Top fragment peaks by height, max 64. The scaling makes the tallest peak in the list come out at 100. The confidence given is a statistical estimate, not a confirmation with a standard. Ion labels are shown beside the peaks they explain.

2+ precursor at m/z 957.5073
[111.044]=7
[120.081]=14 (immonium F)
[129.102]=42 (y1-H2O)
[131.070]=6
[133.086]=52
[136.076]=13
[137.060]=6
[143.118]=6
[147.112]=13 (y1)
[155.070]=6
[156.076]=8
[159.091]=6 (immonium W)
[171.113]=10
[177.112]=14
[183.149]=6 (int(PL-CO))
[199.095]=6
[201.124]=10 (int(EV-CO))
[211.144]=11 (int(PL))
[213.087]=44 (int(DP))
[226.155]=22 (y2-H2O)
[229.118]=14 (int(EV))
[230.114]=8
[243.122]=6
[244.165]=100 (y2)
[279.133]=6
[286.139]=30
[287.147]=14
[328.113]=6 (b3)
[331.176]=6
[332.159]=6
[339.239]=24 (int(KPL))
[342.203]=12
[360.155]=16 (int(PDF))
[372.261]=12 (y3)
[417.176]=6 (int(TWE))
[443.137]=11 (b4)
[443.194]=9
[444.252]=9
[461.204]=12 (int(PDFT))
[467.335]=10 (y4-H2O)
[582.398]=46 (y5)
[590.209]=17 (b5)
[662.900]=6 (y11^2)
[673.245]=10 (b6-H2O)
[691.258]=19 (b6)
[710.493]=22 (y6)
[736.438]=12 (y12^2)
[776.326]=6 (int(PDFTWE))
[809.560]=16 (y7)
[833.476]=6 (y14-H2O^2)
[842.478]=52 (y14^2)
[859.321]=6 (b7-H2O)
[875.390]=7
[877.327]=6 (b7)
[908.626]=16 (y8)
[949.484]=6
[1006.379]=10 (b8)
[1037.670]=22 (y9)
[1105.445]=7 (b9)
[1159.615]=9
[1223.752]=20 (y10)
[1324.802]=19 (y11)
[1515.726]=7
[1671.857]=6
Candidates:
1) DDPDFTWEVVKPLKPK, probability 99%
Theoretical neutral mass: 1912.9935 Da
Backbone bonds with an ion: 13 of 15
Protein: S-adenosylmethionine synthase 3 (METK3, Q9SJL8)
Location: 374-389
Protein's organism: Arabidopsis thaliana
Neutral mass: 1913.000 Da
Residues the ladder does not order: P12-L13

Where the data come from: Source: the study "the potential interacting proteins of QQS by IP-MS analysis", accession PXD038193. Organism(s): Arabidopsis thaliana. Sample details: material: anthers; time: flower stage 12-15; genotype: wild type; extract: anti-FLAG immunoprecipitation. Enzymatic digestion was performed using trypsin. Acquisition: HCD on LTQ.